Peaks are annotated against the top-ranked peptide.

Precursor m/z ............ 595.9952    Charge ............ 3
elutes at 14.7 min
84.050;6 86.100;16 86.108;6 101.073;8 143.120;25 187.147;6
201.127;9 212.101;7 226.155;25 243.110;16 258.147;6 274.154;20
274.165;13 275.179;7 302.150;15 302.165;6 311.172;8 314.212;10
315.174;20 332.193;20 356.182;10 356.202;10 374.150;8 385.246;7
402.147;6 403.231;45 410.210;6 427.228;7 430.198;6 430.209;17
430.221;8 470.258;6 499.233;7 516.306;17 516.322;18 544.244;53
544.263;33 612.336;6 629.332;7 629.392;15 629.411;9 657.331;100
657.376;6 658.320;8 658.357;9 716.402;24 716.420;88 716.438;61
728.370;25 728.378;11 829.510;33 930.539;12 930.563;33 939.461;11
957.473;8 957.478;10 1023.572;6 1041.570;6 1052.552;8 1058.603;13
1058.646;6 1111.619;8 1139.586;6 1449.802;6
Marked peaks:
m/z 332.193: y3
m/z 403.231: y4
m/z 516.322: y5
m/z 629.392: y6
m/z 716.438: y7
m/z 829.510: y8
m/z 930.563: y9
m/z 1058.603: y10
m/z 302.150: b2
m/z 430.209: b3
m/z 544.263: b4
m/z 657.331: b5
m/z 728.378: b6
m/z 957.478: b8
m/z 258.147: y2-NH3
m/z 939.461: b8-H2O
m/z 1052.552: b9-H2O
m/z 1139.586: b10-H2O
m/z 143.120: a1
m/z 274.154: a2
m/z 243.110: QN internal
m/z 374.150: MQN internal
m/z 385.246: SLIA internal
m/z 427.228: QNIA internal
Leading candidate: [Carbamidomethyl]-IMQNIAQTISLIAGQK (fair, 70%)

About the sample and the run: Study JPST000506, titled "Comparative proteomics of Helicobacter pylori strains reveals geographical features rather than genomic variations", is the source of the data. Conditions of this sample: organism: Helicobacter pylori. The sample was digested using trypsin.